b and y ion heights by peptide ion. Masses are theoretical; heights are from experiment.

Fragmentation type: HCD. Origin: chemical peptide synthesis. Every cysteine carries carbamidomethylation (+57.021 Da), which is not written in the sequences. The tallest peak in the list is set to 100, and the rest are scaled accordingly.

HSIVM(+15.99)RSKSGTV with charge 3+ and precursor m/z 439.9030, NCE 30
110.071, 100.0 H immonium
118.086, 20.0 y1
219.134, 12.0 y2
225.098, 30.0 b2
338.182, 10.0 b3
370.697, 3.0 b6²⁺
414.213, 2.0 b7²⁺
437.251, 10.0 b4
441.229, 1.0 y8²⁺
478.261, 5.0 b8²⁺
490.763, 5.0 y9²⁺
521.777, 2.0 b9²⁺
547.305, 15.0 y10²⁺
550.287, 11.0 b10²⁺
578.314, 11.0 y6
590.821, 43.0 y11²⁺
600.811, 13.0 b11²⁺
881.451, 3.0 y8
980.519, 2.0 y9

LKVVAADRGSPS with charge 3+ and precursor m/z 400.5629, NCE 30
106.050, 9.0 y1
203.103, 84.0 y2
242.186, 100.0 b2
290.135, 2.0 y3
341.255, 46.0 b3
427.266, 2.0 b8²⁺
440.323, 14.0 b4
455.777, 15.0 b9²⁺
499.293, 76.0 b10²⁺
503.257, 4.0 y5
511.360, 15.0 b5
543.799, 3.0 y11²⁺
618.284, 20.0 y6
689.321, 25.0 y7
760.358, 22.0 y8
859.427, 4.0 y9

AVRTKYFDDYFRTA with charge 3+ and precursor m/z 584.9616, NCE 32
171.113, 8.0 b2
191.103, 6.0 y2
278.682, 3.0 b5²⁺
327.214, 12.0 b3
329.171, 1.0 y5²⁺
347.204, 19.0 y3
360.214, 43.0 b6²⁺
428.262, 5.0 b4
433.748, 40.0 b7²⁺
491.261, 47.0 b8²⁺
494.272, 72.0 y4
517.733, 4.0 y8²⁺
548.775, 31.0 b9²⁺
556.357, 68.0 b5
630.306, 6.0 b10²⁺
657.336, 86.0 y5
663.312, 1.0 y10²⁺
713.836, 3.0 y11²⁺
719.420, 32.0 b6
772.362, 87.0 y6
791.886, 7.0 y12²⁺
841.420, 3.0 y13²⁺
866.488, 6.0 b7
887.389, 100.0 y7
981.515, 6.0 b8
1034.458, 40.0 y8
1096.542, 4.0 b9
1197.521, 5.0 y9

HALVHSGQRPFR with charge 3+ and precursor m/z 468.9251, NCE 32
175.119, 12.0 y1
209.103, 39.0 b2
279.661, 2.0 b5²⁺
322.187, 6.0 y2
380.714, 3.0 y6²⁺
419.240, 8.0 y3
421.256, 5.0 b4
424.230, 4.0 y7²⁺
492.760, 19.0 y8²⁺
542.294, 26.0 y9²⁺
558.315, 2.0 b5
598.836, 96.0 y10²⁺
634.355, 100.0 y11²⁺
830.427, 10.0 b8
847.453, 3.0 y7

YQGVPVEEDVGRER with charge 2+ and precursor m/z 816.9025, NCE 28
175.119, 22.0 y1
292.129, 58.0 b2
304.162, 5.0 y2
349.151, 85.0 b3
430.715, 2.0 y7²⁺
448.219, 26.0 b4
495.236, 1.0 y8²⁺
517.284, 5.0 y4
593.297, 100.0 y10²⁺
616.353, 92.0 y5
642.831, 11.0 y11²⁺
644.340, 2.0 b6
671.341, 32.0 y12²⁺
731.379, 15.0 y6
735.371, 10.0 y13²⁺
773.383, 5.0 b7
860.422, 16.0 y7
902.425, 3.0 b8
989.465, 6.0 y8
1017.452, 20.0 b9
1088.533, 6.0 y9
1185.586, 93.0 y10
1341.676, 12.0 y12
1458.686, 16.0 b13